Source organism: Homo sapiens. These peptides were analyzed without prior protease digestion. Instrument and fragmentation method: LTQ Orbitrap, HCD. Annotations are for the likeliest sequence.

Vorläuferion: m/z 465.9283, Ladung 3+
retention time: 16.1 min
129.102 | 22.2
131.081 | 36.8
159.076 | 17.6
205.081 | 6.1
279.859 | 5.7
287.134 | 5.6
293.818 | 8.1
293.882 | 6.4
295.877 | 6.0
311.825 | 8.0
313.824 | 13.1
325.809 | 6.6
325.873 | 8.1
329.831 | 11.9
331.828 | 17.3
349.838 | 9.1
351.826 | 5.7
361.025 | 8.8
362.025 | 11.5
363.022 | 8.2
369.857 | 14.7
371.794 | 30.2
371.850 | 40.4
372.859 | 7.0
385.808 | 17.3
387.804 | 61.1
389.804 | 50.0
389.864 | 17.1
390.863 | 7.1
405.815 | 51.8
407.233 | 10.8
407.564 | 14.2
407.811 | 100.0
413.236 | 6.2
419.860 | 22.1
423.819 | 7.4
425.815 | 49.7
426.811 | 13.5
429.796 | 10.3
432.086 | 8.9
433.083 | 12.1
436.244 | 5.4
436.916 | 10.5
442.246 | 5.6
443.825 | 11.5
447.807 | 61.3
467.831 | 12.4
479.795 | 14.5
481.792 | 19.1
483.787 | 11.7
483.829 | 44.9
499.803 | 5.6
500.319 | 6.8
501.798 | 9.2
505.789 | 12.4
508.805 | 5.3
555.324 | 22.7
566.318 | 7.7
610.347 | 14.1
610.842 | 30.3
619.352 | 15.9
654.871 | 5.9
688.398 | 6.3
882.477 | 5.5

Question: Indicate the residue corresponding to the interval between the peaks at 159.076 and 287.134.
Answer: Gap of 128.058 observed, consistent with residue mass 128.059 for glutamine (Q).

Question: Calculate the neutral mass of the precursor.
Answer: Result 1394.763 Da; calc: (m/z − 1.00728) × 3.

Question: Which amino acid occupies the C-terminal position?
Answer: A = alanine.

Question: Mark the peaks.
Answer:
y2 +DA: 205.08
y7: 688.40
y8++ +H: 413.24
y9 +G: 882.48
y10++ +K: 505.79
y11++ +V: 555.32
y12++ +Q: 619.35
y13++ +A: 654.87
y13+++: 436.92
b2 +SA: 159.08
b3 +Q: 287.13
y12-H2O++: 610.35
y12-NH3++: 610.84
a2: 131.08

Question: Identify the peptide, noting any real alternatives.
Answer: SAQVKGHGKKVADA, almost certain